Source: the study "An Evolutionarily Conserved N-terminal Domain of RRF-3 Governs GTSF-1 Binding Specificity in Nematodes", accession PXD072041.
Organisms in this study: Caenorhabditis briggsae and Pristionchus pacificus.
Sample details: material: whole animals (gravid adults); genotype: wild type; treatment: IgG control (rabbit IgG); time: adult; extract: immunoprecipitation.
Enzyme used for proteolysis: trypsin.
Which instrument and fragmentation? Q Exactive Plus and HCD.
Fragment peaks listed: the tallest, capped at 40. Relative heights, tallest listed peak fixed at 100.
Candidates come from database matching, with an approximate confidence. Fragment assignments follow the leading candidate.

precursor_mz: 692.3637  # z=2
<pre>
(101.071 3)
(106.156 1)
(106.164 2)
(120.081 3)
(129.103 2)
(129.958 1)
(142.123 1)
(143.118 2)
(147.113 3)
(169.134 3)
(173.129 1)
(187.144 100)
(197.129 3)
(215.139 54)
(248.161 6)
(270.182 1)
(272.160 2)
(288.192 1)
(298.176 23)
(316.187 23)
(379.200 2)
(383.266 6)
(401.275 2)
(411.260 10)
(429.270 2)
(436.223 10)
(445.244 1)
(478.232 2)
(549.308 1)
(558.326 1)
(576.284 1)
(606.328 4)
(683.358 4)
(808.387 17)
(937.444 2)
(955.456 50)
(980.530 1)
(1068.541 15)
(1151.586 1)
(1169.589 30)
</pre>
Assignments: 147.113 = y1 +K; 248.161 = y2 +T; 379.200 = y3 +M; 436.223 = y4 +G; 549.308 = y5 +I; 606.328 = y6 +G; 808.387 = y8 +DS; 955.456 = y9 +F; 478.232 = y9^2+; 1068.541 = y10 +I; 1169.589 = y11 +T; 215.139 = b2 +TL; 316.187 = b3 +T; 429.270 = b4 +I; 129.103 = y1-H2O; 937.444 = y9-H2O; 1151.586 = y11-H2O; 197.129 = b2-H2O; 298.176 = b3-H2O; 411.260 = b4-H2O; 558.326 = b5-H2O; 187.144 = a2; 288.192 = a3; 401.275 = a4; 683.358 = parent-H2O^2+; 120.081 = imm F
Suggested sequence: TLTIFDSGIGMTK
Est. probability: 0.99
Bonds covered: 10 of 12
Protein's organism: Pristionchus pacificus
Measured neutral mass: 1382.713 Da